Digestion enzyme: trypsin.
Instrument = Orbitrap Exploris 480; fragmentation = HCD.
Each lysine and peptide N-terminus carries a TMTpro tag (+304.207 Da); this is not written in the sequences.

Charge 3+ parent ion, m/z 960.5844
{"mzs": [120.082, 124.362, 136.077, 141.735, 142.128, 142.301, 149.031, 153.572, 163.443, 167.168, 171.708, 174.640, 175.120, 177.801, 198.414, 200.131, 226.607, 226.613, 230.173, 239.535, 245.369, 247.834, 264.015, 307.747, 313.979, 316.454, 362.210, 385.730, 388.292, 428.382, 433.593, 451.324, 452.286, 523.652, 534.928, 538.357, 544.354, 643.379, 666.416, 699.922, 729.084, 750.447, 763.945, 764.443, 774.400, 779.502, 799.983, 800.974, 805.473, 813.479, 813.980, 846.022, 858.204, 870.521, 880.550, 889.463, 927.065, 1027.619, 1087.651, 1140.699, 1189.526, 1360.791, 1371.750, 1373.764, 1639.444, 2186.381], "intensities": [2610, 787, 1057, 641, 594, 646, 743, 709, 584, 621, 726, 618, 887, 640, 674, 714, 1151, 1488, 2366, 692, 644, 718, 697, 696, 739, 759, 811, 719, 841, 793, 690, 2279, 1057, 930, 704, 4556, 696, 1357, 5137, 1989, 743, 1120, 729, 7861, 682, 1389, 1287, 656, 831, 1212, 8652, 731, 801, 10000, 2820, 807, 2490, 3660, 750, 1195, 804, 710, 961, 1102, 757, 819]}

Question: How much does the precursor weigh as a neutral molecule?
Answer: 2878.731 Da, calculated as (m/z − 1.00728) × 3.

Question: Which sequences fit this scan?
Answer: FTEKGNLEVLLFTIQSK
Match probability: 0.99

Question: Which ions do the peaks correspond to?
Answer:
120.082: immonium F
362.210: internal LFT
451.324: y1
452.286: b1
538.357: y2
643.379: b6^2
666.416: y3
699.922: b7^2
764.443: b8^2
779.502: y4
813.980: b9^2
870.521: b10^2
880.550: y5
927.065: b11^2
1027.619: y6
1140.699: y7

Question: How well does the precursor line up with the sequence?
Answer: Since the calculated m/z is 960.5736, the error works out to +11.2 ppm.

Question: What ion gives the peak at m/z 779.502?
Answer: The signal at m/z 779.502 corresponds to y4, namely the last 4 residues (IQSK), charge 1+.